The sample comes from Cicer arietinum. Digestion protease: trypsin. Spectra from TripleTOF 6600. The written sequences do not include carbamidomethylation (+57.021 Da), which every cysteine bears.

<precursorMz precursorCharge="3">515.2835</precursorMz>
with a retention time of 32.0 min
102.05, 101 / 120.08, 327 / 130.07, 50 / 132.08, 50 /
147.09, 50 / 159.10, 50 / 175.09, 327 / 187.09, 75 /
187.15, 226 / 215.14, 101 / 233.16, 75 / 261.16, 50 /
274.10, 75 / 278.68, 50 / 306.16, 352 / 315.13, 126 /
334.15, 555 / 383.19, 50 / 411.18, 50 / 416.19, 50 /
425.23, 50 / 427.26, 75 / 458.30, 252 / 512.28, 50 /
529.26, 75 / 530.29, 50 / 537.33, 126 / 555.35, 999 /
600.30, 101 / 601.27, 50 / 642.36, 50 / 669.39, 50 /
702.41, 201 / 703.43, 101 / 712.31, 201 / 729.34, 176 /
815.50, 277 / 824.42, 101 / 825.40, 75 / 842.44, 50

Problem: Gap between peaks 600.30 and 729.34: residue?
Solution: For a gap of 129.04, the match is glutamate (E), with residue mass 129.04.

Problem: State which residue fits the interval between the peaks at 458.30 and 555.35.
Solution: They sit 97.05 apart, and that matches proline (P) (residue mass 97.05).

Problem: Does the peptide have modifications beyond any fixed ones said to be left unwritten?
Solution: No, none.

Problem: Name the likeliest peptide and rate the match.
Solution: TLAENAELFPPLTK
Confidence: 99%
Also possible: nothing close

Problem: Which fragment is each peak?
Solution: y4 458.30 | y5 555.35 | y6 702.41 | y7 815.50 | b2 215.14 | b5 529.26 | b6 600.30 | b7 729.34 | b8 842.44 | y5-H2O 537.33 | b7-NH3 712.31 | b8-H2O 824.42 | b8-NH3 825.40 | a2 187.15 | int AEN 315.13 | imm(F) 120.08

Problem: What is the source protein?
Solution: dihydroxy-acid dehydratase (LOC101495582, A0A1S2XCF6), residues 391 to 404.

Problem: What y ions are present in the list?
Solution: y4, y5, y6 and y7.

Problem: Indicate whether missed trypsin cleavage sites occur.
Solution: None.

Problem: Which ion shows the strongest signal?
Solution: That's y5 at m/z 555.35, in other words the last 5 residues (PPLTK), charge 1+.